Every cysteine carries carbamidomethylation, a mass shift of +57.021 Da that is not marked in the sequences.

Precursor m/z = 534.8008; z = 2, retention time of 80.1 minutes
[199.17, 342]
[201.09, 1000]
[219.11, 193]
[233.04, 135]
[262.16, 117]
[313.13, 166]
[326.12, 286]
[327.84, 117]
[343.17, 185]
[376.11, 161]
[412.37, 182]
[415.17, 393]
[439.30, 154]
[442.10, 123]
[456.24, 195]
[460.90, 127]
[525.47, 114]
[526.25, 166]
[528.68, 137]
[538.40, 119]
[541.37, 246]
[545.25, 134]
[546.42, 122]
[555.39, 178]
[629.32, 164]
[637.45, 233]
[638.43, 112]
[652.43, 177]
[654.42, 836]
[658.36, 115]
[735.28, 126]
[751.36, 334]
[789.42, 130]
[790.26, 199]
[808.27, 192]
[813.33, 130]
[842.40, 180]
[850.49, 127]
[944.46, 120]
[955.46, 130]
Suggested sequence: VVNVELPVEA
Certainty: 0.99
PTMs: none | Molecular formula: C48H81N11O16 | Monoisotopic mass: 1067.5863 Da | Precursor mass error: +0.7 ppm | Bond coverage: 7 of 9 | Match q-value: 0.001 | Protein match: Heat shock protein 105 kDa (Hsph1, Q61699) | Protein positions: 592-601 | Species: Mus musculus | Precursor neutral mass: 1067.587 Da | Cleavage: one end was not made by the enzyme | Stretches of unproven order: E9-A10
What each peak is: 219.11: y2 | 415.17: y4 | 199.17: b2 | 313.13: b3 | 412.37: b4 | 541.37: b5 | 654.42: b6 | 751.36: b7 | 850.49: b8 | 201.09: y2-H2O | 637.45: b6-NH3 | 638.43: b6-NH3 M+1

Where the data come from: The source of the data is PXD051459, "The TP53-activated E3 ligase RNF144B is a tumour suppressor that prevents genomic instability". Sample source (organism): Mus musculus. The peptides result from digestion with trypsin. Tandem mass spectra were obtained on Orbitrap Eclipse by means of HCD fragmentation. Expect fragment mass errors of up to 0.5 m/z.